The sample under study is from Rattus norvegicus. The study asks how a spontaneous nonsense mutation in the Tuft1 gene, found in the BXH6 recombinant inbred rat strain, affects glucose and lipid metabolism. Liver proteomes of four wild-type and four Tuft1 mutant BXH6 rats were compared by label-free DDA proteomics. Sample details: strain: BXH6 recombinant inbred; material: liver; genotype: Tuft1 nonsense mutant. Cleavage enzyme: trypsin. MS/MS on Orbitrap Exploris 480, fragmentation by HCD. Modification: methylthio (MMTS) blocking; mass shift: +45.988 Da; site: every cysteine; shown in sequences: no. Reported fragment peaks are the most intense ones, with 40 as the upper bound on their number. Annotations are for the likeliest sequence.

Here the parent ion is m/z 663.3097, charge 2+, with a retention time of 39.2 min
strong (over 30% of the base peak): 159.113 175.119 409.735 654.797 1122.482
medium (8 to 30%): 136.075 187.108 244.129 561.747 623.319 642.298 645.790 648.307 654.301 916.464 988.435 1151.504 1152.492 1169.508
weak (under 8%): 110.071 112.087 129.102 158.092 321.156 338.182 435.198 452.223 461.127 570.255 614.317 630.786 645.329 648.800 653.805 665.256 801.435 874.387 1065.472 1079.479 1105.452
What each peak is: {"175.12": "y(1)", "338.18": "y(2)", "452.22": "y(3)", "409.74": "y(6) 2+", "570.26": "y(9) 2+", "187.11": "b(2)", "244.13": "b(3)", "874.39": "b(8)", "988.44": "b(9)", "1151.50": "b(10)", "158.09": "y(1)-NH3", "321.16": "y(2)-NH3", "435.20": "y(3)-NH3", "645.33": "y(5)-NH3", "801.44": "y(6)-NH3", "916.46": "y(7)-NH3", "1122.48": "y(9)-NH3", "561.75": "y(9)-NH3 2+", "159.11": "a(2)", "654.30": "precursor-H2O 2+", "654.80": "precursor-NH3 2+", "112.09": "imm R-NH3", "136.08": "imm Y"}
Proposed sequence: SVGCDRPINYR
How sure: very high
Modified residues: only the fixed ones; Elemental formula: C54H88N18O17S2; Theoretical neutral mass: 1324.6016 Da; Mass error: +2.4 ppm; Intensity explained: 79%; Protein: 15-oxoprostaglandin 13-reductase (Ptgr3, D4A264); Residues: 215-225; Species: Rattus norvegicus; Measured neutral mass: 1324.605 Da; Order not shown by the fragments: S1-V2, C4-D5, R6-I8